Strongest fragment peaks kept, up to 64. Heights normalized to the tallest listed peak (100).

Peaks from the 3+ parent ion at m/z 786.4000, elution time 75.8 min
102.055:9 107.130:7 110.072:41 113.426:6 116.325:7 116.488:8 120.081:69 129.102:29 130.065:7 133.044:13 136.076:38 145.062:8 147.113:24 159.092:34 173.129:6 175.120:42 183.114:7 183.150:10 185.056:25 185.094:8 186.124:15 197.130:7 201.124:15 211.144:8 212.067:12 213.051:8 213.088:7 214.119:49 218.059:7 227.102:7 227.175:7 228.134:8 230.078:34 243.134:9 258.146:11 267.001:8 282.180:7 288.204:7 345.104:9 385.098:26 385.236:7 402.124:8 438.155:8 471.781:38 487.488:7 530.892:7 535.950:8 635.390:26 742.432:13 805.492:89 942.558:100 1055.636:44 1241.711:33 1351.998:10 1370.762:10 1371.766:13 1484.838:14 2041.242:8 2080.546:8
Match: DNDGC[Carbamidomethyl]VNVLEWIHGLSLFLR
Estimated confidence: 90%
Could also be: nothing close
Modifications: carbamidomethylation on C5
Calculated monoisotopic mass: 2356.1634 Da
Intensity explained: 72%
Bond coverage: 12 of 19
Protein: Calaxin (CLXN, Q9HAE3)
Protein positions: 79-98
Taxon: Homo sapiens
Residues the ladder does not order: D1-N2, C5-V8, G14-L15, S16-F18
Matched peaks: 102.06 immonium E, 110.07 immonium H, 120.08 immonium F, 133.04 immonium C(cam), 159.09 immonium W, 173.13 internal LS-CO, 175.12 y1, 183.11 internal LS-H2O, 186.12 internal VN-CO, 201.12 internal LS, 212.07 b2-H2O, 213.05 b2-NH3, 214.12 internal VN, 218.06 internal GC[Carbamidomethyl], 230.08 b2, 243.13 internal LE, 258.15 internal GLS, 288.20 y2, 345.10 b3, 385.10 b4-NH3, 402.12 b4, 471.78 y8++, 635.39 y5, 742.43 y12++, 805.49 y7, 942.56 y8, 1055.64 y9, 1241.71 y10, 1370.76 y11, 1371.77 y11 iso1

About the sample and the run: This one is from Homo sapiens. Recorded for this sample: material: ejaculated spermatozoa. Enzyme used for proteolysis: trypsin. The method of fragmentation was HCD.